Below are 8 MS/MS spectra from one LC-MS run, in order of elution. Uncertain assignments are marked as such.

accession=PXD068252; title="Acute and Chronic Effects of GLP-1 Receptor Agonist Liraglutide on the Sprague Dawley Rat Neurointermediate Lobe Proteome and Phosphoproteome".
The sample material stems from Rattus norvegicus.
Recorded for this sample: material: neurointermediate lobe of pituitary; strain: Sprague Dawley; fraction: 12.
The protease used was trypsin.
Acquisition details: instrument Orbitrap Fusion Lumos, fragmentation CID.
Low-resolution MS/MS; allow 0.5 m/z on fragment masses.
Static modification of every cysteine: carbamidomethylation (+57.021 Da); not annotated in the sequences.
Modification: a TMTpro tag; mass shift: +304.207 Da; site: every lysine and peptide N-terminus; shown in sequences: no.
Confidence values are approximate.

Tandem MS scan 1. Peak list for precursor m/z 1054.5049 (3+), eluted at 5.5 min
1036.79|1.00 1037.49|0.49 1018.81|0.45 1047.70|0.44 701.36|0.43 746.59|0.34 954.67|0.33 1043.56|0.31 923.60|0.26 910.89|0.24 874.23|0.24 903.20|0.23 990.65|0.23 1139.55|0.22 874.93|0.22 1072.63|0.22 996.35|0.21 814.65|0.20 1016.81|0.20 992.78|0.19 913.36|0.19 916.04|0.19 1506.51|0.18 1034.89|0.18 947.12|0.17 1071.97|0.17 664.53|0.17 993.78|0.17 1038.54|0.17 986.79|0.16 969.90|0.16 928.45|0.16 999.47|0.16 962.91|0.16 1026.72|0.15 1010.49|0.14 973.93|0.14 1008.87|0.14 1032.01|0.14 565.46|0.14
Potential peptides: unknown

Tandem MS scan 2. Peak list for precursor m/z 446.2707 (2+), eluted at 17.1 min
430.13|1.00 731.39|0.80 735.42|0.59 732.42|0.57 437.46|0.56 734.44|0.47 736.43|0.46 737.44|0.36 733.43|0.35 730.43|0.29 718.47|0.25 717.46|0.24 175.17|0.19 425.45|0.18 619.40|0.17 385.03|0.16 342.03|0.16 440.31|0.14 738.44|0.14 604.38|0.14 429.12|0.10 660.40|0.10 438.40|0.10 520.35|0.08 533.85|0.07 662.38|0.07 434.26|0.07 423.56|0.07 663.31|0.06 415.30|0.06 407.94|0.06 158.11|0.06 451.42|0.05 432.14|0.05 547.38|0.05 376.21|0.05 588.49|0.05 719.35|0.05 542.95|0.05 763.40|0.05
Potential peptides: none found

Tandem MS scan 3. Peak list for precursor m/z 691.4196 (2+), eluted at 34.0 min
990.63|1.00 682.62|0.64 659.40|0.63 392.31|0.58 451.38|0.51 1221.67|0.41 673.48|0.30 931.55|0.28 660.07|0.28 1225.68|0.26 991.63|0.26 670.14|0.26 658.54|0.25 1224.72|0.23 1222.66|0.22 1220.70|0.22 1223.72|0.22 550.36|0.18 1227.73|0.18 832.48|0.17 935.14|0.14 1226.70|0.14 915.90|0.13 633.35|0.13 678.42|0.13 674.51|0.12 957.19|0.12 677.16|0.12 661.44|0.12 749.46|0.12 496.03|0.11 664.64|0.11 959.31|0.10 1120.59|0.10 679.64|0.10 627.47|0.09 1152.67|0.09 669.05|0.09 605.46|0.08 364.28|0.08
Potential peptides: no peptide assigned

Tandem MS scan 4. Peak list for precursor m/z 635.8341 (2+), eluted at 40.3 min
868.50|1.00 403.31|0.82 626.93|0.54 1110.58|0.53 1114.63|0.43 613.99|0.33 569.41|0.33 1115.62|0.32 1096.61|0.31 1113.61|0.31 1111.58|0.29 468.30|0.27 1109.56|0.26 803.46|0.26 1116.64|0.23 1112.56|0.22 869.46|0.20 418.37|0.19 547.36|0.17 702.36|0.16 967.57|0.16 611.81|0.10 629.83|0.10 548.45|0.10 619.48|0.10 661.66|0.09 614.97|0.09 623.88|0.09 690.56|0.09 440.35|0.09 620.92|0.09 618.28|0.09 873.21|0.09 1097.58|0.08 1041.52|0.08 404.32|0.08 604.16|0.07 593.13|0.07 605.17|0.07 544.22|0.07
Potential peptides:
#1 YTPSDVER - 90%
Fragment assignments:
m/z 868.50: b5
m/z 403.31: y3
m/z 626.93: precursor-H2O 2+
m/z 569.41: b2
m/z 1096.61: b7
m/z 468.30: b1
m/z 803.46: y7
m/z 869.46: b5 iso1
m/z 702.36: y6
m/z 967.57: b6
m/z 440.35: a1
m/z 1097.58: b7 iso1
m/z 404.32: y3 iso1

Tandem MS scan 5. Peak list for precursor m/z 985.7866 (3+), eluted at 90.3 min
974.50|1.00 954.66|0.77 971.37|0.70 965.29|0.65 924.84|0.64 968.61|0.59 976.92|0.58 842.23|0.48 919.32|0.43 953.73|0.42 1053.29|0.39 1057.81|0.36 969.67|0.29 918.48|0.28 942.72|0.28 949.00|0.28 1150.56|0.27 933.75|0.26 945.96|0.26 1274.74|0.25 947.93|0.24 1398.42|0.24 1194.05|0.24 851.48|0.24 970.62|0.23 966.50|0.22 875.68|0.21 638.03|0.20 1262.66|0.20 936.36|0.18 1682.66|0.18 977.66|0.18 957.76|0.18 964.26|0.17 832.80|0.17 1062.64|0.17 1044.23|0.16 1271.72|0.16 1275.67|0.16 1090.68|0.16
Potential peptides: unknown

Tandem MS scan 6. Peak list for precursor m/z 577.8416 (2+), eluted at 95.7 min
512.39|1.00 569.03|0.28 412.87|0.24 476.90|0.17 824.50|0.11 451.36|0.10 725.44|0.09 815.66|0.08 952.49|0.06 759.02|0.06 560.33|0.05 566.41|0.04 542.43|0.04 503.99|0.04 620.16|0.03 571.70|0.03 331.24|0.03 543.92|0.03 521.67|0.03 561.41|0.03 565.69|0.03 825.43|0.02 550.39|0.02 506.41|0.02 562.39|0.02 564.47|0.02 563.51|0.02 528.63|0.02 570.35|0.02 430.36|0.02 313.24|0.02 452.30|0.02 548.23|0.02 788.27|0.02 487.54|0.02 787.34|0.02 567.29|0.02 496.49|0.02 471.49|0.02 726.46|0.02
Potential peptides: not identified

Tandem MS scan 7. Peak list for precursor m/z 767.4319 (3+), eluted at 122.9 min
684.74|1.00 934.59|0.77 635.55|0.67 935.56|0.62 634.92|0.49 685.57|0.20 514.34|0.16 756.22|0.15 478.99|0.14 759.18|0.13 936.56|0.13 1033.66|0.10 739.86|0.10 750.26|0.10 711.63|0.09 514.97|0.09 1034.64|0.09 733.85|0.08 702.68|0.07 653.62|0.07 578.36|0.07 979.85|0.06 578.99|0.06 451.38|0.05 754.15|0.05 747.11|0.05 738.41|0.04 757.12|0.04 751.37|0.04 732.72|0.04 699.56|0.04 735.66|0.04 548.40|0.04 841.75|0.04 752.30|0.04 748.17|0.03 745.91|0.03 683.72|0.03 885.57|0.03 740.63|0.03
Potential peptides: no peptide assigned

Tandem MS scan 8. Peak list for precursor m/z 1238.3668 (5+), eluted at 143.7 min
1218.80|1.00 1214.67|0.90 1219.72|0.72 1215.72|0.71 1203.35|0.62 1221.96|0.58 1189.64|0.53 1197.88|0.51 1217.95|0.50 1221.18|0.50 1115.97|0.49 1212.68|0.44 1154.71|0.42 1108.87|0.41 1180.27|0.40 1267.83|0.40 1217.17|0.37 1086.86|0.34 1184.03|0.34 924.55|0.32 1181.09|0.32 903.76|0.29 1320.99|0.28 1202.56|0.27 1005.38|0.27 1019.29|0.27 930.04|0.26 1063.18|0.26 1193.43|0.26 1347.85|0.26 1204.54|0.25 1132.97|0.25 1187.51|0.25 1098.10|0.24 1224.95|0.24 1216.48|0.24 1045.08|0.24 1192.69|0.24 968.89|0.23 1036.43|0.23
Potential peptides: not identified